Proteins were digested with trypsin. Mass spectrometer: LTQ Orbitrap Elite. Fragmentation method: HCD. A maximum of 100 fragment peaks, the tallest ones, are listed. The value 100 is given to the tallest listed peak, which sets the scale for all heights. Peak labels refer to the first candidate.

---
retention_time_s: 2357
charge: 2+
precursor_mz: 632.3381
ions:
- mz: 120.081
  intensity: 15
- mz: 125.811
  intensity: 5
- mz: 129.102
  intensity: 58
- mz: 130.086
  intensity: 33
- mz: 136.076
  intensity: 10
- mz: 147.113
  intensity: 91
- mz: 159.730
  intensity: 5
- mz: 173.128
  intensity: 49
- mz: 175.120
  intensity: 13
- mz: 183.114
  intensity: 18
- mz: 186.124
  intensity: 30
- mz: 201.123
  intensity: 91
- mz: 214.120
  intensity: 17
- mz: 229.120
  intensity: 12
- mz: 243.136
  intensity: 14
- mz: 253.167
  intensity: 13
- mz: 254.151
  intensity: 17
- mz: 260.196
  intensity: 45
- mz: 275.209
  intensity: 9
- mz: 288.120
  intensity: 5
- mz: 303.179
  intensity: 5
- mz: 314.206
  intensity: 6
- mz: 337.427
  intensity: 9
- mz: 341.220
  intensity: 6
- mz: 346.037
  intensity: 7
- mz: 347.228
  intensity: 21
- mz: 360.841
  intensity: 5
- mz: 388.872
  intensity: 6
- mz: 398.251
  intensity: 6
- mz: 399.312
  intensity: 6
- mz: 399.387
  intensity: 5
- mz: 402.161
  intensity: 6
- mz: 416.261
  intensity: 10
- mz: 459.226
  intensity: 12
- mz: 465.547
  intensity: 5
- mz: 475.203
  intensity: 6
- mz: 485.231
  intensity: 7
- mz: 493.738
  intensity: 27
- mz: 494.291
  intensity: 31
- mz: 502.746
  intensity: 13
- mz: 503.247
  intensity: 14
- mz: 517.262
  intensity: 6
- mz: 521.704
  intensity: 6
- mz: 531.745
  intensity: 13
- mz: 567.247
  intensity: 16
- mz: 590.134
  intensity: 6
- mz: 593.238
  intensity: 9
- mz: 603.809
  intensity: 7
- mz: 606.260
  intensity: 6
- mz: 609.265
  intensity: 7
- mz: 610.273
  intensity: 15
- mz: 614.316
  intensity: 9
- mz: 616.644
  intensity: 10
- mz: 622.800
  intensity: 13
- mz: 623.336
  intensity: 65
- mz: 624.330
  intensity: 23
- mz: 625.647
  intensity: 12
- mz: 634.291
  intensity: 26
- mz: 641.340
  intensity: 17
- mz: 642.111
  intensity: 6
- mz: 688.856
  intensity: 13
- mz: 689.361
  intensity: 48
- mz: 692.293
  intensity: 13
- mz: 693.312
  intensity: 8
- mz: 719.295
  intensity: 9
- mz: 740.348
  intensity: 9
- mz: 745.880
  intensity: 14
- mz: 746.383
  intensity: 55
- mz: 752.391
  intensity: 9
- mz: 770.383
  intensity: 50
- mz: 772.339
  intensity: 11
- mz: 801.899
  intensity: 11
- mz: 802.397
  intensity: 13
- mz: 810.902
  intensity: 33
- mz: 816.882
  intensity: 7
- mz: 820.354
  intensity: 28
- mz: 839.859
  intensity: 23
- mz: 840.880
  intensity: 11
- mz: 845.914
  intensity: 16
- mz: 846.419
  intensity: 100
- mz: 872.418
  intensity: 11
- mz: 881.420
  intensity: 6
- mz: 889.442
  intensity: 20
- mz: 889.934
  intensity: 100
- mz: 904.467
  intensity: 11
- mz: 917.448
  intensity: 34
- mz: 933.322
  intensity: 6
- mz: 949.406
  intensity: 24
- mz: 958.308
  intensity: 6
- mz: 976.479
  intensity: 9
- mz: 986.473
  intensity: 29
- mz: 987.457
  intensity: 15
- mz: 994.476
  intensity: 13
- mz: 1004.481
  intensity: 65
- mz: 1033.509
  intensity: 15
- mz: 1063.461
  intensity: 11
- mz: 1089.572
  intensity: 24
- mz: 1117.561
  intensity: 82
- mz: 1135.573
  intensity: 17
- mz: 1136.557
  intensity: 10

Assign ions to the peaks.
147.11 (y1) | 260.20 (y2) | 347.23 (y3) | 494.29 (y4) | 623.34 (y5) | 752.39 (y6) | 994.48 (y8) | 398.25 (b3) | 641.34 (b5) | 770.38 (b6) | 917.45 (b7) | 459.23 (b7++) | 1004.48 (b8) | 502.75 (b8++) | 1117.56 (b9) | 129.10 (y1-H2O) | 130.09 (y1-NH3) | 976.48 (y8-H2O) | 253.17 (b2-NH3) | 986.47 (b8-H2O) | 987.46 (b8-NH3) | 493.74 (b8-H2O++) | 1089.57 (a9) | 120.08 (immonium F) | 503.25 (b8++ M+1)

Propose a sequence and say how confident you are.
IRQNEEFSLK [99%]

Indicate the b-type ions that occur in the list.
b3, b5, b6, b7, b8 and b9.

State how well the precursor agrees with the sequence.
Using the theoretical m/z of 632.3382, one obtains an error of -0.2 ppm.

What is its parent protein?
Pre-mRNA-splicing factor spp42 (spp42, O14187), residues 1225 to 1234.